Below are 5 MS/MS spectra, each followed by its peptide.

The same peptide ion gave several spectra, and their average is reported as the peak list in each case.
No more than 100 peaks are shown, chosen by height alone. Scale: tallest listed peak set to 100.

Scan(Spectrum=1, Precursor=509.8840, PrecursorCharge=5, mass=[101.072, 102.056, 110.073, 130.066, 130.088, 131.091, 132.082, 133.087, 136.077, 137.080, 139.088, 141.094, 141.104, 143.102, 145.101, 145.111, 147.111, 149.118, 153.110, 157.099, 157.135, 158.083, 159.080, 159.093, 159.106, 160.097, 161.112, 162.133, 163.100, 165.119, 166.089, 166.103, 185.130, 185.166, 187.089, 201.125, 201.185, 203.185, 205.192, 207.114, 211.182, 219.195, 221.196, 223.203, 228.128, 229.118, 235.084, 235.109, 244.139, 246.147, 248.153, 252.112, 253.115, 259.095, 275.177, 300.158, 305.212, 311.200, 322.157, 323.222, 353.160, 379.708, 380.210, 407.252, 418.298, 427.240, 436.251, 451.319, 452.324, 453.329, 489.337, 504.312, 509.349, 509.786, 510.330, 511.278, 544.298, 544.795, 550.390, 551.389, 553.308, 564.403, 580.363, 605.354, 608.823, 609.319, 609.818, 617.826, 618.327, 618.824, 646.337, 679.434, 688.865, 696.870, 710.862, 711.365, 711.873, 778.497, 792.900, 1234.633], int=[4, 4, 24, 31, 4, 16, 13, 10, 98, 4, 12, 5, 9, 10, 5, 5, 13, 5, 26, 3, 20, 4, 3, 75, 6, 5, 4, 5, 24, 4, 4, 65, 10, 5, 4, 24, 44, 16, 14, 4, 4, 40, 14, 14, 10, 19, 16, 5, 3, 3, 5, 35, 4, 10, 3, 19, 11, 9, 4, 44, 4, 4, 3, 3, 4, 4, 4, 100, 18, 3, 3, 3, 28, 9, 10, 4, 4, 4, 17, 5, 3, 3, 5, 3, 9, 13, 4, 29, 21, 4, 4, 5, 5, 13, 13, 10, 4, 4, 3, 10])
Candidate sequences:
  [iTRAQ8plex]-NHTTIFSEWYALDLVK[iTRAQ8plex], firm
Protein: Succinate dehydrogenase flavoprotein subunit (sdhA, P0AC41) | Residues: 156-171 | Order not shown by the fragments: N1-T4, F6-S7, Y10-L12, D13-L14
Ion assignments: [(451.32, "y1"), (136.08, "Imm-Y"), (159.09, "Imm-W"), (617.83, "b8^2+"), (110.07, "Imm-H"), (618.33, "b8^2+ isotope"), (300.16, "ALD internal"), (452.32, "y1 isotope"), (550.39, "y2"), (609.32, "b8-17^2+"), (710.86, "b9^2+"), (305.21, "whole tag"), (1234.63, "b8"), (711.37, "b9^2+ isotope"), (608.82, "b8-18^2+"), (551.39, "y2 isotope"), (160.10, "Imm-W isotope"), (102.06, "Imm-E"), (778.50, "y4"), (137.08, "Imm-Y isotope"), (618.82, "b8^2+ 2nd isotope"), (544.30, "b7-18^2+"), (427.24, "b5-18^2+"), (711.87, "b9^2+ 2nd isotope"), (436.25, "b5^2+"), (609.82, "b8-17^2+ isotope"), (544.80, "b7-18^2+ isotope"), (379.71, "b4^2+"), (553.31, "b7^2+"), (380.21, "b4^2+ isotope"), (453.33, "y1 2nd isotope")]

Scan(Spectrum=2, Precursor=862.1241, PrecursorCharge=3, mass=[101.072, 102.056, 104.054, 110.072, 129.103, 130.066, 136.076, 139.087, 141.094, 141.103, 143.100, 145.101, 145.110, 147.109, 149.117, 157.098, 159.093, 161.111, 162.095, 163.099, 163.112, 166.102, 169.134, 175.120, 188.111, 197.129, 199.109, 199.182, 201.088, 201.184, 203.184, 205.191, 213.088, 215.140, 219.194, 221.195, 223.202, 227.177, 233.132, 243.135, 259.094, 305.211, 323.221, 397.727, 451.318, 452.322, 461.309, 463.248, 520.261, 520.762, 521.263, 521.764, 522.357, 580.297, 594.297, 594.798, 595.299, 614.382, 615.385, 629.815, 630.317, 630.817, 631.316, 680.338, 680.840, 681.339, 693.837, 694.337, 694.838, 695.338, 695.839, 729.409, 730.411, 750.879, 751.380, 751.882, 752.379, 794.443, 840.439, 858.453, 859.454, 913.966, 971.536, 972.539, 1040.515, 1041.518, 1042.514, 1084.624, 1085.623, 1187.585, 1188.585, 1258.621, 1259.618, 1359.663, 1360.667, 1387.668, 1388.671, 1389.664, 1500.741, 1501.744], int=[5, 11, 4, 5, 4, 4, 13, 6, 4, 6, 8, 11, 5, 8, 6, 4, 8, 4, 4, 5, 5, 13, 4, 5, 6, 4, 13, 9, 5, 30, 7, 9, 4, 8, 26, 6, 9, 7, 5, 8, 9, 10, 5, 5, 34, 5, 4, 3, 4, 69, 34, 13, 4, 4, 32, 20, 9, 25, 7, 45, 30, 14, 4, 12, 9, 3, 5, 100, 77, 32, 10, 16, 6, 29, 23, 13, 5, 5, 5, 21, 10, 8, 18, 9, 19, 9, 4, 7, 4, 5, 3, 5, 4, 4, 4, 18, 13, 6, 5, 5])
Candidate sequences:
  [iTRAQ8plex]-RGFEMDFAELLLEDYK[iTRAQ8plex], firm
Order not shown by the fragments: R1-E4
Ion assignments: [(694.34, "b9^2+"), (694.84, "b9^2+ isotope"), (520.76, "b6^2+"), (629.82, "b8^2+"), (451.32, "y1"), (521.26, "b6^2+ isotope"), (594.30, "b7^2+"), (695.34, "b9^2+ 2nd isotope"), (630.32, "b8^2+ isotope"), (750.88, "b10^2+"), (614.38, "y2"), (751.38, "b10^2+ isotope"), (858.45, "y4"), (594.80, "b7^2+ isotope"), (1040.52, "b6"), (971.54, "y5"), (1387.67, "b9"), (729.41, "y3"), (630.82, "b8^2+ 2nd isotope"), (521.76, "b6^2+ 2nd isotope"), (136.08, "Imm-Y"), (1388.67, "b9 isotope"), (751.88, "b10^2+ 2nd isotope"), (102.06, "Imm-E"), (305.21, "whole tag"), (695.84, "b9^2+ 3rd isotope"), (859.45, "y4 isotope"), (595.30, "b7^2+ 2nd isotope"), (972.54, "y5 isotope"), (199.18, "LL-28 internal"), (1041.52, "b6 isotope"), (215.14, "EL-28 internal"), (243.14, "EL internal"), (227.18, "LL internal"), (615.39, "y2 isotope"), (1084.62, "y6"), (730.41, "y3 isotope"), (1389.66, "b9 2nd isotope"), (1258.62, "b8"), (1500.74, "b10"), (201.09, "AE internal"), (397.73, "b4^2+"), (452.32, "y1 isotope"), (840.44, "y4-18"), (1187.59, "b7"), (1501.74, "b10 isotope"), (794.44, "b4"), (752.38, "b10^2+ 3rd isotope"), (104.05, "Imm-M"), (631.32, "b8^2+ 3rd isotope"), (1259.62, "b8 isotope"), (1359.66, "a9"), (1360.67, "a9 isotope"), (1042.51, "b6 2nd isotope"), (1085.62, "y6 isotope"), (1188.59, "b7 isotope"), (463.25, "b5^2+")]

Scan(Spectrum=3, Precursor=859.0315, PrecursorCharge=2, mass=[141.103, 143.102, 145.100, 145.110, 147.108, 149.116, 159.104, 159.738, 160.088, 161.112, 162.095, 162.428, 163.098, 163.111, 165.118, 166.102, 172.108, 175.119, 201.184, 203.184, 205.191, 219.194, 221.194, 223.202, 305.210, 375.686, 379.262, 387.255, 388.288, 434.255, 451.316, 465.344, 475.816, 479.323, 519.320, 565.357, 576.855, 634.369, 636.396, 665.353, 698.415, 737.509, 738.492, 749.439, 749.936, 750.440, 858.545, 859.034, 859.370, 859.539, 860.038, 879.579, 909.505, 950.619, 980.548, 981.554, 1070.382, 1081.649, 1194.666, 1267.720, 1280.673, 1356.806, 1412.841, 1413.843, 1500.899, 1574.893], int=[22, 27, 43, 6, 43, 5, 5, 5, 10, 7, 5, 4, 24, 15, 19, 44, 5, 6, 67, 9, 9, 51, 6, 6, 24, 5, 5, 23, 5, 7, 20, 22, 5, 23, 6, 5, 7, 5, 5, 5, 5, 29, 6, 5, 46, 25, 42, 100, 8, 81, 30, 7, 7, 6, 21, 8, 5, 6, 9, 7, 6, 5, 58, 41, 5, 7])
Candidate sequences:
  [iTRAQ8plex]-K[iTRAQ8plex]AAAMANK[iTRAQ8plex], good
Protein: Aspartate ammonia-lyase (aspA, P0AC38) | Residues: 56-63 | Order not shown by the fragments: none
Ion assignments: [(859.03, "parent^2+"), (859.54, "parent^2+ isotope"), (860.04, "parent^2+ 2nd isotope"), (737.51, "b1"), (305.21, "whole tag"), (980.55, "y7"), (451.32, "y1"), (981.55, "y7 isotope"), (879.58, "b3"), (576.86, "b6^2+"), (909.51, "y6"), (950.62, "b4"), (1081.65, "b5"), (565.36, "y2"), (475.82, "b4^2+"), (636.40, "y3")]

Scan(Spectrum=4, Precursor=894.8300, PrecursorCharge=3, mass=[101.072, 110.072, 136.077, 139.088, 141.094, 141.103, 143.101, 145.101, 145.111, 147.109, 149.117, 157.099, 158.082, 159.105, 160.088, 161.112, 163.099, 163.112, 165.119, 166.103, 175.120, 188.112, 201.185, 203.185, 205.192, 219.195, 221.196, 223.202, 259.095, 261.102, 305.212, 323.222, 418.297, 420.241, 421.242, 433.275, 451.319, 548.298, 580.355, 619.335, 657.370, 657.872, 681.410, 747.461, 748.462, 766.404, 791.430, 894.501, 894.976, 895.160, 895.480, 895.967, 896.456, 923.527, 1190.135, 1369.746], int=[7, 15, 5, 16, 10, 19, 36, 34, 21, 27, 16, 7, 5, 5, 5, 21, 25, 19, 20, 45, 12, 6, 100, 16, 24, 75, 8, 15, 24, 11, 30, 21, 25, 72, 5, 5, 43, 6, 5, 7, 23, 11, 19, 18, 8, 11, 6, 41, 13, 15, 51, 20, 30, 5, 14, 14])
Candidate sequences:
  [iTRAQ8plex]-N[Deamidated]QAFK[iTRAQ8plex]N[Deamidated]GEFIEITEK[iTRAQ8plex], firm
Protein: Alkyl hydroperoxide reductase C (ahpC, P0AE08) | Residues: 13-27 | Order not shown by the fragments: K5-N6, G7-I10, E11-I12
Ion assignments: [(420.24, "b1"), (451.32, "y1"), (305.21, "whole tag"), (657.37, "b6^2+"), (681.41, "y3"), (1369.75, "y9"), (657.87, "b6^2+ isotope"), (766.40, "b4"), (619.34, "b3"), (101.07, "Imm-Q"), (548.30, "b2"), (923.53, "y5"), (421.24, "b1 isotope"), (580.36, "y2")]

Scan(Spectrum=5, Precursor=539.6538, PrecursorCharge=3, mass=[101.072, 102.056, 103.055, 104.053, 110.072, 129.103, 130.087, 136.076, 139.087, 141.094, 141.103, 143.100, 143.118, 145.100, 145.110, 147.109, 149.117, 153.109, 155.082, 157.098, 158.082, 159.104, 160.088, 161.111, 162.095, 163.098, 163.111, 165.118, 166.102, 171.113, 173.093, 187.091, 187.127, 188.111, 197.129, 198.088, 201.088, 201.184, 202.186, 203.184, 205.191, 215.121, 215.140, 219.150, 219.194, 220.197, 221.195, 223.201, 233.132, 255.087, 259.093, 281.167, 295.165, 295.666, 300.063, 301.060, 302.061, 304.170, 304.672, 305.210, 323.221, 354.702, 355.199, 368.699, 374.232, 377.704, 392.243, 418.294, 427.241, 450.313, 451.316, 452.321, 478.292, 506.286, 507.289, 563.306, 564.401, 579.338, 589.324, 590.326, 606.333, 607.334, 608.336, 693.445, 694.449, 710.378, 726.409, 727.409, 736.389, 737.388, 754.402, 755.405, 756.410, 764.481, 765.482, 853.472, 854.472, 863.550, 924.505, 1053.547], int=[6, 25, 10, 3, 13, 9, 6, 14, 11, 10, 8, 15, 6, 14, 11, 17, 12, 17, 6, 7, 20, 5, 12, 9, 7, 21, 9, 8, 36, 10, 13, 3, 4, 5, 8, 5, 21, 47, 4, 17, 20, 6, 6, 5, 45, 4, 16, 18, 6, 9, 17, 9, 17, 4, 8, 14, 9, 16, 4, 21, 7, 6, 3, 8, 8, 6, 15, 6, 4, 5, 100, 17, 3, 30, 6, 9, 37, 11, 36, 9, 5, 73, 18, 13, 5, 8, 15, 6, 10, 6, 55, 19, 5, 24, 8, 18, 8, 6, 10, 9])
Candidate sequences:
  [iTRAQ8plex]-SNTFVAELK[iTRAQ8plex], firm
Protein: Malate dehydrogenase (mdh, P61889) | Residues: 154-162 | Order not shown by the fragments: none
Ion assignments: [(451.32, "y1"), (607.33, "b3"), (754.40, "b4"), (564.40, "y2"), (589.32, "b3-18"), (506.29, "b2"), (102.06, "Imm-E"), (764.48, "y4"), (305.21, "whole tag"), (755.41, "b4 isotope"), (853.47, "b5"), (608.34, "b3 isotope"), (452.32, "y1 isotope"), (726.41, "a4"), (392.24, "b1"), (693.45, "y3"), (579.34, "a3"), (924.51, "b6"), (736.39, "b4-18"), (590.33, "b3-18 isotope"), (1053.55, "b7"), (374.23, "y4-17^2+"), (765.48, "y4 isotope"), (854.47, "b5 isotope"), (737.39, "b4-18 isotope"), (507.29, "b2 isotope"), (863.55, "y5"), (727.41, "a4 isotope"), (756.41, "b4 2nd isotope"), (694.45, "y3 isotope"), (478.29, "a2")]

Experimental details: Organism: Escherichia coli. MS/MS fragmentation: HCD.